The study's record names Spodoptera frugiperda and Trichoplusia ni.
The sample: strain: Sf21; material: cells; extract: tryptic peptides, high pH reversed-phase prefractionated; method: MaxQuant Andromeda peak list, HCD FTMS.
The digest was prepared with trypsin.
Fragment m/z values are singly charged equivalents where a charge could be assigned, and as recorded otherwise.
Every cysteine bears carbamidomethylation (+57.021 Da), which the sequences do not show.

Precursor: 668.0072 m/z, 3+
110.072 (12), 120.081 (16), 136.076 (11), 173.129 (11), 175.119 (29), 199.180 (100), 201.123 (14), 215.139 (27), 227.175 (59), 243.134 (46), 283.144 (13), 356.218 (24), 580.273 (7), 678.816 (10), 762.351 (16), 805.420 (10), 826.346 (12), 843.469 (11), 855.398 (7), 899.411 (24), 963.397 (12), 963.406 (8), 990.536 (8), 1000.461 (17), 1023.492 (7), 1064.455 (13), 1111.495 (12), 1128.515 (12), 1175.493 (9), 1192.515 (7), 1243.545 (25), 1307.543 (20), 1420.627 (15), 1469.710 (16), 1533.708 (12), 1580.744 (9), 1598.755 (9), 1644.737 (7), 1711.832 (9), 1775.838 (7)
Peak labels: Imm-H 110.07, Imm-F 120.08, y1+ 175.12, a2+ 199.18, int. LE-CO 215.14, b2+ 227.18, int. LE 243.13, int. LLE 356.22, y6-CH4SO+ 762.35, y6+ 826.35, y7-CH4SO+ 899.41, y7+ 963.41, y8-CH4SO+ 1000.46, y8+ 1064.46, y9-CH4SO+ 1128.52, y9-NH3+ 1175.49, y9+ 1192.52, y10-CH4SO+ 1243.55, y10+ 1307.54, y11+ 1420.63, y12-CH4SO+ 1469.71, y12+ 1533.71, y13-CH4SO+ 1598.76, y13-H2O+ 1644.74, y14-CH4SO+ 1711.83, y14+ 1775.84
Ranked matches:
* LLLELLDQTHNQM[Oxidation]FDR (confidence 99%)
PTMs: oxidation on M13; Molecular formula: C87H140N24O28S; Calculated monoisotopic mass: 2000.9990 Da; Precursor mass error: +0.4 ppm; Backbone bonds with an ion: 9 of 15; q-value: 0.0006